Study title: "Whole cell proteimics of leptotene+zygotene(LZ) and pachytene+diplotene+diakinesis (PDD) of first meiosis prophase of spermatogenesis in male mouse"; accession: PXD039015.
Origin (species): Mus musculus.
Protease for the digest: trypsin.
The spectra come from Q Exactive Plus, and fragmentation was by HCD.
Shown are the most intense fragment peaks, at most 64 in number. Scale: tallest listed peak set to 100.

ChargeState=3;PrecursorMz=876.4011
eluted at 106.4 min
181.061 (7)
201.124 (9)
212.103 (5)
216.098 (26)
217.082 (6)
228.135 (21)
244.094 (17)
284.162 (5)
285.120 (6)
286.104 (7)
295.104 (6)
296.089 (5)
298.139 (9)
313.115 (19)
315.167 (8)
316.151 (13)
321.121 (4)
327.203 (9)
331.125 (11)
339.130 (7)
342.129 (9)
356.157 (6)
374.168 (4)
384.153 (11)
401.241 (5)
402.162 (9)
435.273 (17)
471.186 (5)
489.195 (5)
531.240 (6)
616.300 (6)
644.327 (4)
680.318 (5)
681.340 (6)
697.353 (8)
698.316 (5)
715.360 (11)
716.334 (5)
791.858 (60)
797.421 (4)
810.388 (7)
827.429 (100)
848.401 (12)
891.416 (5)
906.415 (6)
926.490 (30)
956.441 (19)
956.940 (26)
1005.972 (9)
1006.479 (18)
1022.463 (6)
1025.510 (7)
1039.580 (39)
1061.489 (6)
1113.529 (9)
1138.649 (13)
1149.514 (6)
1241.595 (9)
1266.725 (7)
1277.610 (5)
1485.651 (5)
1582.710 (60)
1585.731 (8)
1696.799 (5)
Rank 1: GDASASQVTDIPEDSESKEMDFLR
Est. probability: 0.99
Chemical formula: C108H171N29O45S; Calculated monoisotopic mass: 2626.1705 Da; Precursor mass error: +4.2 ppm; Intensity explained: 57%; Backbone bonds with an ion: 14 of 23
Annotation:
1582.710,y13
791.858,y13(2+)
956.940,y16(2+) 13C
216.098,a3
228.135,int. QV
313.115,b4-H2O
956.441,y16(2+)
1006.479,y17(2+) 13C
435.273,y3
244.094,b3
316.151,int. VTD
848.401,y14(2+)
331.125,b4
384.153,b5-H2O
1113.529,y19(2+)
342.129,int. PED
201.124,int. VT
298.139,int. VTD-H2O
402.162,b5
1005.972,y17(2+)
1241.595,y10
315.167,int. SQV
1025.510,y8
810.388,y6
217.082,int. TD
1061.489,y18-NH3(2+)
681.340,y5
698.316,b8-H2O
489.195,b6
471.186,b6-H2O
1485.651,y12
374.168,a5